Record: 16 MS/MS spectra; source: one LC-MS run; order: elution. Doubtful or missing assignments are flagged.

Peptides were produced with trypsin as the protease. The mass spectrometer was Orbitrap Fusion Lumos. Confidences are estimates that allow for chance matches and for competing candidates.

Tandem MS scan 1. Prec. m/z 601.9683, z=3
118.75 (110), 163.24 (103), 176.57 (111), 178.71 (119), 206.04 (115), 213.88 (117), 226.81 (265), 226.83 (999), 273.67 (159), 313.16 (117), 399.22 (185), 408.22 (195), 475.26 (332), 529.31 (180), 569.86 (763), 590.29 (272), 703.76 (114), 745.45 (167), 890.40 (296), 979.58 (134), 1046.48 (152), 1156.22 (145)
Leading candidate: [TMTpro]-SHQTGVNGEN[Deamidated]NSVR - good, 85%
Elemental formula: C66[13C]7H119N23[15N]2O28 | Precursor mass error: -0.1 ppm | Explained intensity: 31%
Peaks accounted for: {"475.26": "y4+", "590.29": "y5+ +N[Deamidated]", "890.40": "y8+ +NGE", "1046.48": "y10+ +GV", "529.31": "b2+ +[TMTpro]-SH", "408.22": "b5++ +QTG", "399.22": "b5-H2O++"}

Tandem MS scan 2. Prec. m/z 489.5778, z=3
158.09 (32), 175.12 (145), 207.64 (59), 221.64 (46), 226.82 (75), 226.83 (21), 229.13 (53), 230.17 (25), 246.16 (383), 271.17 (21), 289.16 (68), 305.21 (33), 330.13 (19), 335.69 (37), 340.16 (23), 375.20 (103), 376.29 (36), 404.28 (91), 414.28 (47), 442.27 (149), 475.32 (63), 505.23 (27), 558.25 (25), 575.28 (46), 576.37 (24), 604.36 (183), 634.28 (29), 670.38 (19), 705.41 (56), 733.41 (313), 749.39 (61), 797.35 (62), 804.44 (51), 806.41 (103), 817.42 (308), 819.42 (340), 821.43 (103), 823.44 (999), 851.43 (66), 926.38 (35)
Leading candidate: [TMTpro]-HVEYETDNR - firm, 99%
Elemental formula: C56[13C]7H96N16[15N]2O22 | Precursor mass error: -0.4 ppm | Explained intensity: 17% | Protein: Elongation factor Tu (tuf, Q6MJ00) | Position in protein: 67-75
Peaks accounted for: {"175.12": "y1+ +R", "289.16": "y2+ +N", "505.23": "y4+ +TD", "634.28": "y5+ +E", "797.35": "y6+ +Y", "926.38": "y7+ +E", "442.27": "b1+ +[TMTpro]-H", "221.64": "b1++", "271.17": "b2++ +V", "670.38": "b3+ +E", "335.69": "b3++", "158.09": "y1-NH3+", "414.28": "a1+", "305.21": "cleaved tag"}

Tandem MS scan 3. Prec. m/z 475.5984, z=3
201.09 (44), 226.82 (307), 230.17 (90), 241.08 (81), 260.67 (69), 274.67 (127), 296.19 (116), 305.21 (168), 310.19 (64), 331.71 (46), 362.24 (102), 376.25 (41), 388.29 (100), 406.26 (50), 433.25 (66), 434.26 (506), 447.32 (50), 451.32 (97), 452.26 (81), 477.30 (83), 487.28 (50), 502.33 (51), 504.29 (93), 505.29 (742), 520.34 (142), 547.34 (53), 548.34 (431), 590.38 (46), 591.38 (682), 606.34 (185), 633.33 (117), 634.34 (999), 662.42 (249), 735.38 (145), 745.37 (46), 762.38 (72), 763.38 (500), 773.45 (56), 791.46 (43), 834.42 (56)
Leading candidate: [TMTpro]-EAEEAAS[Dehydrated]K[TMTpro] - good, 90%
Elemental formula: C49[13C]14H103N11[15N]4O21 | Precursor mass error: -4.9 ppm | Explained intensity: 73%
Peaks accounted for: {"451.32": "y1+ +K[TMTpro]", "520.34": "y2+ +S[Dehydrated]", "260.67": "y2++", "591.38": "y3+ +A", "296.19": "y3++", "662.42": "y4+ +A", "331.71": "y4++", "791.46": "y5+ +E", "434.26": "b1+ +[TMTpro]-E", "505.29": "b2+ +A", "634.34": "b3+ +E", "763.38": "b4+ +E", "834.42": "b5+ +A", "502.33": "y2-H2O+", "773.45": "y5-H2O+", "487.28": "b2-H2O+", "745.37": "b4-H2O+", "406.26": "a1+", "477.30": "a2+", "606.34": "a3+", "735.38": "a4+", "201.09": "internal-AE", "305.21": "cleaved tag"}

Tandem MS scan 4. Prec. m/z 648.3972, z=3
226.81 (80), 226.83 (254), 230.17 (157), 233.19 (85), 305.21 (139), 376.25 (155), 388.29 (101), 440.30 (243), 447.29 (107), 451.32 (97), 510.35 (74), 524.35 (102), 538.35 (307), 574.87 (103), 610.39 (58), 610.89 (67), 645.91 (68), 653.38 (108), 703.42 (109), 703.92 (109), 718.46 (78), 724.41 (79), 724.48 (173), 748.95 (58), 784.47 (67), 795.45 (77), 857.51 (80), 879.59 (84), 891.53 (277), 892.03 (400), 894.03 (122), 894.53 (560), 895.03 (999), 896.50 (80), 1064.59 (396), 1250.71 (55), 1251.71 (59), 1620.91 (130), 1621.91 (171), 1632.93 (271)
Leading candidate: [TMTpro]-AAK[TMTpro]PATAADSK[TMTpro] - firm, 99%
Elemental formula: C67[13C]21H150N16[15N]6O25 | Precursor mass error: +1.5 ppm | Explained intensity: 39%
Peaks accounted for: {"451.32": "y1+ +K[TMTpro]", "538.35": "y2+ +S", "653.38": "y3+ +D", "724.41": "y4+ +A", "795.45": "y5+ +A", "896.50": "y6+ +T", "1064.59": "y8+ +PA", "748.95": "y9++ +K[TMTpro]", "784.47": "y10++ +A", "376.25": "b1+ +[TMTpro]-A", "447.29": "b2+ +A", "879.59": "b3+ +K[TMTpro]", "440.30": "b3++", "524.35": "b5++ +PA", "574.87": "b6++ +T", "610.39": "b7++ +A", "645.91": "b8++ +A", "703.42": "b9++ +D", "305.21": "cleaved tag", "610.89": "b7++ isotope", "703.92": "b9++ isotope"}

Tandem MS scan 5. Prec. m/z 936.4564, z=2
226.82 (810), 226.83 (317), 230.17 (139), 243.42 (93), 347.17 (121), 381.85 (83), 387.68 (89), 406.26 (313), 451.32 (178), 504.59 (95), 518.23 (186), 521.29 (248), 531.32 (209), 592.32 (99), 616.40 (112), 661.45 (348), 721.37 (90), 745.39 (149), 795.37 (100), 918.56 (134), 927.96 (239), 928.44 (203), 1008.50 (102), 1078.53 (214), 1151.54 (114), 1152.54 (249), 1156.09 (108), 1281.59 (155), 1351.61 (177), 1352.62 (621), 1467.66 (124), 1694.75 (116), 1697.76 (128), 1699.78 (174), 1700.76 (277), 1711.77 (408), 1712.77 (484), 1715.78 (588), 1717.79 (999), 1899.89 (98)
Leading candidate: [TMTpro]-TDAQ[Deamidated]NTAAYIGNGDR - firm, 99%
Elemental formula: C71[13C]7H123N21[15N]2O30 | Precursor mass error: +0.0 ppm | Explained intensity: 16%
Peaks accounted for: {"347.17": "y3+ +GDR", "518.23": "y5+ +GN", "1151.54": "y11+", "1351.61": "y13+ +AQ[Deamidated]", "406.26": "b1+ +[TMTpro]-T", "521.29": "b2+ +D", "592.32": "b3+ +A", "721.37": "b4+ +Q[Deamidated]", "1078.53": "b8+"}

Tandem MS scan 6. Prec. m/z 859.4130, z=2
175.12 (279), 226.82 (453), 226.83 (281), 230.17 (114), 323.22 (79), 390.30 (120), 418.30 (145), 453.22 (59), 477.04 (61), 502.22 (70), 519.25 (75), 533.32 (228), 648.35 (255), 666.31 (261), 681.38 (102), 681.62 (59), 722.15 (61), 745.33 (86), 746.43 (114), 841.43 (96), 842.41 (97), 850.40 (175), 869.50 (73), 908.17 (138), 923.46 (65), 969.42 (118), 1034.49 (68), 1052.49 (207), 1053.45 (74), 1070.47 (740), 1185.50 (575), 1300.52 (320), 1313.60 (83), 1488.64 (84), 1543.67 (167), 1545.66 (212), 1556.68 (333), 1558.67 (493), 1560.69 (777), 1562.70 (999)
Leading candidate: [TMTpro]-LDDTSSEFNTQ[Deamidated]R - good, 95%
Elemental formula: C65[13C]7H113N17[15N]2O29 | Precursor mass error: -0.7 ppm | Explained intensity: 46%
Peaks accounted for: {"175.12": "y1+ +R", "519.25": "y4+ +NTQ[Deamidated]", "666.31": "y5+ +F", "969.42": "y8+ +SSE", "1070.47": "y9+ +T", "1185.50": "y10+ +D", "1300.52": "y11+ +D", "418.30": "b1+ +[TMTpro]-L", "533.32": "b2+ +D", "648.35": "b3+ +D", "923.46": "b6+ +TSS", "1052.49": "b7+ +E", "1313.60": "b9+ +FN", "1543.67": "b11+ +TQ[Deamidated]", "502.22": "y4-NH3+", "1053.45": "y9-NH3+", "1034.49": "b7-H2O+", "390.30": "a1+", "850.40": "parent-H2O++"}

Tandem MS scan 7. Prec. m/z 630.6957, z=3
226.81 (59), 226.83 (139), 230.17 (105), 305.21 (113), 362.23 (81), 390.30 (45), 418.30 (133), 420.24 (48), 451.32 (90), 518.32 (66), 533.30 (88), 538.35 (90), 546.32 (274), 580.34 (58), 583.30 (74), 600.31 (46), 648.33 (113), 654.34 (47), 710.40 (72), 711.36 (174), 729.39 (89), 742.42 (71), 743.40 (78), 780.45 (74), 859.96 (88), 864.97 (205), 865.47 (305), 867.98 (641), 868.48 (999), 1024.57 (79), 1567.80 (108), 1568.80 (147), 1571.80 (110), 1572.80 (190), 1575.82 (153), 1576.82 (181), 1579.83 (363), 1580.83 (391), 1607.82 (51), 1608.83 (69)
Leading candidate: [TMTpro]-IYQ[Deamidated]RPFGGQSK[TMTpro] - good, 85%
Elemental formula: C74[13C]14H138N18[15N]4O23 | Precursor mass error: -0.2 ppm | Explained intensity: 11%
Peaks accounted for: {"451.32": "y1+ +K[TMTpro]", "538.35": "y2+ +S", "780.45": "y5+ +GGQ", "1024.57": "y7+ +PF", "418.30": "b1+ +[TMTpro]-I", "710.40": "b3+ +YQ[Deamidated]", "390.30": "a1+", "305.21": "cleaved tag"}

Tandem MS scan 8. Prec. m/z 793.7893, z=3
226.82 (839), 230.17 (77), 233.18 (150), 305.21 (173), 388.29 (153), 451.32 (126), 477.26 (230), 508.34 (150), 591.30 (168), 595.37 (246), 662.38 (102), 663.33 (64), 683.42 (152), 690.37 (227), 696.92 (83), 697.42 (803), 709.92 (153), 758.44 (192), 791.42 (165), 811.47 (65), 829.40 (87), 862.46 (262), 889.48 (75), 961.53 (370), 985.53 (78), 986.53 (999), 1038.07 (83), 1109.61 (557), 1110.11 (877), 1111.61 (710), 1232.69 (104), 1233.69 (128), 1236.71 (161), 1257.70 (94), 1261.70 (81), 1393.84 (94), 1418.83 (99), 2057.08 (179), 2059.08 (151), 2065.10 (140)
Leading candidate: [TMTpro]-GDNVTAVK[TMTpro]PMYSGK[TMTpro] - firm, 99%
Elemental formula: C87[13C]21H178N20[15N]6O30S | Precursor mass error: +0.5 ppm | Explained intensity: 49% | Protein: Electron transfer flavoprotein subunit alpha (etfA, Q6MRQ3) | Position in protein: 123-136
Peaks accounted for: {"451.32": "y1+ +K[TMTpro]", "508.34": "y2+ +G", "595.37": "y3+ +S", "758.44": "y4+ +Y", "889.48": "y5+ +M", "986.53": "y6+ +P", "1418.83": "y7+ +K[TMTpro]", "709.92": "y7++", "477.26": "b2+ +[TMTpro]-GD", "591.30": "b3+ +N", "690.37": "b4+ +V", "791.42": "b5+ +T", "862.46": "b6+ +A", "961.53": "b7+ +V", "1393.84": "b8+ +K[TMTpro]", "697.42": "b8++", "811.47": "b10++ +PM", "662.38": "a4+", "305.21": "cleaved tag"}

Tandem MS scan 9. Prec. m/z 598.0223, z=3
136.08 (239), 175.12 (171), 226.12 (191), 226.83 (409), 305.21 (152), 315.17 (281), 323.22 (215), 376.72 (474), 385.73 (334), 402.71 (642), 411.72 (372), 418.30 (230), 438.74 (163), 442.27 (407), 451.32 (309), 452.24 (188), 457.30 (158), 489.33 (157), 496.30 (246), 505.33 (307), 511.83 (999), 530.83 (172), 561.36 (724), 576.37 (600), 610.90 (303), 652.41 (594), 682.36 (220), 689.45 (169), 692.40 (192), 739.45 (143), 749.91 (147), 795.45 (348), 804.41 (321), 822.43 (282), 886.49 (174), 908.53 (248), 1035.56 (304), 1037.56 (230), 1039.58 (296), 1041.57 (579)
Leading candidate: [TMTpro]-HLGGTIILADAHIR picked at isotope +1 - firm, 99%
Elemental formula: C74[13C]7H136N22[15N]2O21 | Explained intensity: 20%
Peaks accounted for: {"175.12": "y1+ +R", "496.30": "y4+ +AHI", "682.36": "y6+ +AD", "795.45": "y7+ +L", "908.53": "y8+ +I", "442.27": "b1+ +[TMTpro]-H", "385.73": "b5++", "376.72": "b5-H2O++", "305.21": "cleaved tag"}

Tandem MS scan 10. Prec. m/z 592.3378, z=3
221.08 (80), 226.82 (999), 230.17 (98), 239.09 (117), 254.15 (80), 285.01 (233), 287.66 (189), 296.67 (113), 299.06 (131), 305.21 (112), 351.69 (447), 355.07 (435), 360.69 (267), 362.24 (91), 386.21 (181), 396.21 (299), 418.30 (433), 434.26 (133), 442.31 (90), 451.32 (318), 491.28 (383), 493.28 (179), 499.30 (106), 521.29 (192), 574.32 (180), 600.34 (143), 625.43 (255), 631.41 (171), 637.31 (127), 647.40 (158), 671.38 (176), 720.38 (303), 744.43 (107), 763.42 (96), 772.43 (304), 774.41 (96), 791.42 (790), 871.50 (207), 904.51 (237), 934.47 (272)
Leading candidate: [TMTpro]-GETQALVTATLGT[Dehydrated]AR - good, 85%
Elemental formula: C70[13C]7H132N20[15N]2O25 | Precursor mass error: +0.3 ppm | Explained intensity: 36%
Peaks accounted for: {"386.21": "y4+", "499.30": "y5+ +L", "600.34": "y6+ +T", "671.38": "y7+ +A", "772.43": "y8+ +T", "871.50": "y9+ +V", "362.24": "b1+ +[TMTpro]-G", "491.28": "b2+ +E", "720.38": "b4+ +TQ", "791.42": "b5+ +A", "904.51": "b6+ +L", "574.32": "b3-H2O+", "763.42": "a5+", "254.15": "internal-LGT[Dehydrated]", "305.21": "cleaved tag"}

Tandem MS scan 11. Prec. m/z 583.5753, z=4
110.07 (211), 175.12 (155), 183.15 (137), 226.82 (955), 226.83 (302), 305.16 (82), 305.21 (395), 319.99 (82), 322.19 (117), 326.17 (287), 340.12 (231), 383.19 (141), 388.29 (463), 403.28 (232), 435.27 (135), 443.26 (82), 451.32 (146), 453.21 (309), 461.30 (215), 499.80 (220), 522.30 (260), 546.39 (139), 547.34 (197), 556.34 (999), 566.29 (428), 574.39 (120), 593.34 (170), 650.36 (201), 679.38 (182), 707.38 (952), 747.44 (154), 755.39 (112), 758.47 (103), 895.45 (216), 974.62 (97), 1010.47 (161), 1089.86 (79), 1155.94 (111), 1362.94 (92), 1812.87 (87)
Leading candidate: HSDIILK[TMTpro]PLDGMGGASIFR - firm, 99%
Elemental formula: C98[13C]7H172N26[15N]2O29S | Precursor mass error: -0.9 ppm | Explained intensity: 64%
Peaks accounted for: {"175.12": "y1+ +R", "322.19": "y2+ +F", "435.27": "y3+ +I", "522.30": "y4+ +S", "593.34": "y5+ +A", "650.36": "y6+ +G", "707.38": "y7+ +G", "895.45": "y9+ +GM", "1010.47": "y10+ +D", "340.12": "b3+ +HSD", "453.21": "b4+ +I", "566.29": "b5+ +I", "679.38": "b6+ +L", "556.34": "b7++ +K[TMTpro]", "747.44": "b11++", "305.16": "y2-NH3+", "547.34": "b7-H2O++", "326.17": "internal-PLD", "383.19": "internal-PLDG", "546.39": "internal-LK[TMTpro]", "758.47": "internal-K[TMTpro]PLD", "110.07": "imm(H)", "305.21": "cleaved tag"}

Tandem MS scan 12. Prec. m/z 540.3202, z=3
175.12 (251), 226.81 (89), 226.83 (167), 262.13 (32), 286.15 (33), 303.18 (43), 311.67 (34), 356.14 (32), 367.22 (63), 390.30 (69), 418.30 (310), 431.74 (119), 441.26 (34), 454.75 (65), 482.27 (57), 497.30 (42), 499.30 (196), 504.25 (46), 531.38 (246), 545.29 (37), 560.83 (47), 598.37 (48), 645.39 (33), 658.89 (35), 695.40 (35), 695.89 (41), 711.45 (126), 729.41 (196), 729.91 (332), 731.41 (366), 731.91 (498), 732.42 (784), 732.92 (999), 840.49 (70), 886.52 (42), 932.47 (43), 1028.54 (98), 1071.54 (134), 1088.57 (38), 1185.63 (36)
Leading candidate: [TMTpro]-LIPEELVPVQR with a sodium ion in place of a proton (+21.982 Da); the site is not settled - good, 90%
Peaks accounted for: {"175.12": "y1+ +R", "303.18": "y2+ +Q", "499.30": "y4+ +PV", "598.37": "y5+ +V", "711.45": "y6+ +L", "431.74": "y7++ +E[Cation:Na]", "1088.57": "y9+ +PE", "418.30": "b1+ +[TMTpro]-L", "531.38": "b2+ +I", "286.15": "y2-NH3+", "482.27": "y4-NH3+", "1071.54": "y9-NH3+", "390.30": "a1+"}

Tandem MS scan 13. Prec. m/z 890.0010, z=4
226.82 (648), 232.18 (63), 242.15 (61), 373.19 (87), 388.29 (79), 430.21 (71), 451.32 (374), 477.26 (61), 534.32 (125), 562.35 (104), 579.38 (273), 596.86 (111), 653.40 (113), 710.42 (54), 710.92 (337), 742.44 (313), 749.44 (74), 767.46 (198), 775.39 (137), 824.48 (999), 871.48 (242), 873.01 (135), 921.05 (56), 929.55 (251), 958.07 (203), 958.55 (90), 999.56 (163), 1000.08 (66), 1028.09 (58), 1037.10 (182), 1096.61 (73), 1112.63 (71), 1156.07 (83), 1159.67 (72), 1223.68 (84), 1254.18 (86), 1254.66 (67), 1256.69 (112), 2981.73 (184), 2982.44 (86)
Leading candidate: [TMTpro]-AGTPEK[TMTpro]LDLNPIGTGPFQLQQ[Deamidated]YQK[TMTpro] - good, 95%
Elemental formula: C143[13C]21H261N33[15N]6O47 | Precursor mass error: -0.3 ppm | Explained intensity: 68%
Peaks accounted for: {"451.32": "y1+ +K[TMTpro]", "579.38": "y2+ +Q", "742.44": "y3+ +Y", "871.48": "y4+ +Q[Deamidated]", "999.56": "y5+ +Q", "1112.63": "y6+ +L", "534.32": "b3+ +[TMTpro]-AGT", "596.86": "b6++ +PEK[TMTpro]", "653.40": "b7++ +L", "710.92": "b8++ +D", "767.46": "b9++ +L", "824.48": "b10++ +N", "873.01": "b11++ +P", "929.55": "b12++ +I", "958.07": "b13++ +G", "1037.10": "b15++ +TG", "562.35": "y2-NH3+", "1000.08": "b14-NH3++", "1028.09": "b15-H2O++", "242.15": "internal-QL", "373.19": "internal-PFQ", "430.21": "internal-GPFQ"}

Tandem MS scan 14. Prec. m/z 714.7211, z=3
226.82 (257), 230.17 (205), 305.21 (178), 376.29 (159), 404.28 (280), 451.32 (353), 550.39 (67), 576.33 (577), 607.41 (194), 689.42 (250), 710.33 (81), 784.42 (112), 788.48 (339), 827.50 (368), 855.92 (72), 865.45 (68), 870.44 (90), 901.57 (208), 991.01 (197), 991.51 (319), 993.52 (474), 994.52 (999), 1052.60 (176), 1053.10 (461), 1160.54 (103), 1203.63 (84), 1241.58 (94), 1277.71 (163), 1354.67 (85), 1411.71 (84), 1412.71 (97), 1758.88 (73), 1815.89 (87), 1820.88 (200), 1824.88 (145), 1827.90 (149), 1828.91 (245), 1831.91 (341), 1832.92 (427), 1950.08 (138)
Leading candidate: [TMTpro]-VGDIVIFNDGYGVK[TMTpro], carrying a potassium ion in place of a proton (+37.956 Da) at an undetermined site - good, 90%
Peaks accounted for: {"451.32": "y1+ +K[TMTpro]", "550.39": "y2+ +V", "607.41": "y3+ +G", "827.50": "y5+ +GY", "1241.58": "y8+ +FND[Cation:K]", "1354.67": "y9+ +I", "404.28": "b1+ +[TMTpro]-V", "576.33": "b3+ +GD", "689.42": "b4+ +I", "788.48": "b5+ +V", "901.57": "b6+ +I", "376.29": "a1+", "305.21": "cleaved tag"}

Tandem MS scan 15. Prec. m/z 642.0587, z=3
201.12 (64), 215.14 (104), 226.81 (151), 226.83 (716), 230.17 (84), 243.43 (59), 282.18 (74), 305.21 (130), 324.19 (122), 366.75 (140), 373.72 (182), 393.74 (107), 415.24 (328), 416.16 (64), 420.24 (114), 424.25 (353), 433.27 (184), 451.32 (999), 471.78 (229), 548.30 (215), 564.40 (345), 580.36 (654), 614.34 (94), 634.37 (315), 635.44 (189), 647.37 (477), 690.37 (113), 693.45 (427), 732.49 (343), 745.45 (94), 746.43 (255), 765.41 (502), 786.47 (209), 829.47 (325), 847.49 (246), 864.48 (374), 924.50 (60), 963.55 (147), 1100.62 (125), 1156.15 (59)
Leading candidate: [TMTpro]-N[Deamidated]QVVTLASIIEK[TMTpro] - good, 95%
Elemental formula: C74[13C]14H152N16[15N]4O26 | Precursor mass error: +0.3 ppm | Explained intensity: 41% | Protein: Endolytic murein transglycosylase (mltG, Q6MRF5) | Position in protein: 208-219
Peaks accounted for: {"451.32": "y1+ +K[TMTpro]", "580.36": "y2+ +E", "693.45": "y3+ +I", "420.24": "b1+ +[TMTpro]-N[Deamidated]", "548.30": "b2+ +Q", "647.37": "b3+ +V", "746.43": "b4+ +V", "847.49": "b5+ +T", "829.47": "b5-H2O+", "1100.62": "b8-H2O+", "305.21": "cleaved tag"}

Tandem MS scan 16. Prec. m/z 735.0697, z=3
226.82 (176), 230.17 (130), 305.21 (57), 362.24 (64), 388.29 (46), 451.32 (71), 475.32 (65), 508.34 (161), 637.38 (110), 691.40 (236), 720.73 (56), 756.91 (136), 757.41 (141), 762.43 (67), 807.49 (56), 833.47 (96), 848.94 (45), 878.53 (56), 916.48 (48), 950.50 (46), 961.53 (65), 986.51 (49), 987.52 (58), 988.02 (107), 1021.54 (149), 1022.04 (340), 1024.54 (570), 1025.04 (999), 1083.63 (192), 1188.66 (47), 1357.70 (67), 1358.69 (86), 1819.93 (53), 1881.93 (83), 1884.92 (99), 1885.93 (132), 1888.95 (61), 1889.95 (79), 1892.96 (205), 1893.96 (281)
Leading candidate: not identified